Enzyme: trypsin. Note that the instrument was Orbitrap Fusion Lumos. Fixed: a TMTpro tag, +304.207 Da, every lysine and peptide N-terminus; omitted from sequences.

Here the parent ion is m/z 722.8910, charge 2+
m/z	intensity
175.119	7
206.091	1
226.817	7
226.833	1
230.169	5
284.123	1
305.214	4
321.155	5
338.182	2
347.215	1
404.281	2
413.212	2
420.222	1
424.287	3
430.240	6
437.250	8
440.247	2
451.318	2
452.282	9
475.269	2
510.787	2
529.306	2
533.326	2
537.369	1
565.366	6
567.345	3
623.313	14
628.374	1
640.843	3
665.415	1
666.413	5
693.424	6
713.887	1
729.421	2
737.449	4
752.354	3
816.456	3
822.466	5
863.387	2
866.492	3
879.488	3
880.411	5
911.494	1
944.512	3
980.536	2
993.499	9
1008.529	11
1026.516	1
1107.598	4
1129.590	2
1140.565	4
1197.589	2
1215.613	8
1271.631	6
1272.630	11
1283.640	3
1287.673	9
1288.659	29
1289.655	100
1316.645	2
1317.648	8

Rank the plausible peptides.
- FIQEGEVYR - confident

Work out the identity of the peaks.
623.31: y5; 1008.53: b6; 452.28: b1; 993.50: y8; 437.25: y3; 175.12: y1; 565.37: b2; 693.42: b3; 321.16: y2-NH3; 822.47: b4; 880.41: y7; 1107.60: b7; 305.21: intact tag; 424.29: a1; 879.49: b5; 752.35: y6; 980.54: a6; 338.18: y2; 863.39: y7-NH3; 537.37: a2; 420.22: y3-NH3; 713.89: parent-H2O(2+)
Likely also present: VYVAETAGQGASTVVPSRA, charge 3, m/z 723.06; its peaks: 430.24: y4; 529.31: y5; 567.35: b2; 628.37: y6; 666.41: b3; 729.42: y7; 737.45: b4; 816.46: y8; 866.49: b5; 944.51: y10; 1129.59: y12